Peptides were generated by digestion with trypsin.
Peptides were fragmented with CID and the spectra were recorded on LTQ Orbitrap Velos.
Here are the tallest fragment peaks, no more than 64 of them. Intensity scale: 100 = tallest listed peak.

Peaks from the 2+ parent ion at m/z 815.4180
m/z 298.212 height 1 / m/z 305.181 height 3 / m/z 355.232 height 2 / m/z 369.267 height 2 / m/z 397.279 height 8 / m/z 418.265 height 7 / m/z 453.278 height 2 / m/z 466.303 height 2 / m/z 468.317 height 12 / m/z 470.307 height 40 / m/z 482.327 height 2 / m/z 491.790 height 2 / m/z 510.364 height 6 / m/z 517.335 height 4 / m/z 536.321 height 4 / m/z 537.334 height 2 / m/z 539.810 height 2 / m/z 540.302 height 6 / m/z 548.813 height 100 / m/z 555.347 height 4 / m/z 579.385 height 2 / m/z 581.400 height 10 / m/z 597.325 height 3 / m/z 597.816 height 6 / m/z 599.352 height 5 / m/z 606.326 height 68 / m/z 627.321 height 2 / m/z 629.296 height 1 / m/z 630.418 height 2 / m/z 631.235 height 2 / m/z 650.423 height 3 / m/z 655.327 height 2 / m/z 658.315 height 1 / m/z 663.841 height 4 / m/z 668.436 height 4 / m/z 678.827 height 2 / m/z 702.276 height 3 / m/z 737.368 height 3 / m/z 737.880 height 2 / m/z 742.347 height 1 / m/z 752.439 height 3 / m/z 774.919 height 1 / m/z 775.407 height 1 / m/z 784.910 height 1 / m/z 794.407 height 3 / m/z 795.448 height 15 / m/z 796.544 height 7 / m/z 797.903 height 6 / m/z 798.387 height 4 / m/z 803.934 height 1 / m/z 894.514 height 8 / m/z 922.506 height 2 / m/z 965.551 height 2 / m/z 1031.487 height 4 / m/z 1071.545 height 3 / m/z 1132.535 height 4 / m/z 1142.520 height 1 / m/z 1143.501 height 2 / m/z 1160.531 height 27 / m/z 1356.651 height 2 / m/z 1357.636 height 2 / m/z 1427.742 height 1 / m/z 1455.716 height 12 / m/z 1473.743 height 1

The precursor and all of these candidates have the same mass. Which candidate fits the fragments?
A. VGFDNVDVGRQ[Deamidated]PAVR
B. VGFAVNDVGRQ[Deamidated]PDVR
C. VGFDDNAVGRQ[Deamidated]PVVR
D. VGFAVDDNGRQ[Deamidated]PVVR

C

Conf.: 99%
Assignments:
y10++ 548.81
y11++ 606.33
y4+ 470.31
b11+ 1160.53
y7-NH3+ 795.45
b14+ 1455.72
y8-NH3+ 894.51
y10-NH3++ 540.30
y11-NH3++ 597.82
y5+ 599.35
a11+ 1132.54
b10+ 1031.49
y12++ 663.84
y13++ 737.37
b7-NH3+ 702.28
y11-H2O++ 597.33
b13+ 1356.65
y4-NH3+ 453.28
b11-NH3+ 1143.50
y9-NH3+ 965.55
b6-NH3+ 631.24
y12-NH3++ 655.33
y9++ 491.79
b13++ 678.83
b11-H2O+ 1142.52
b12++ 629.30
y13+ 1473.74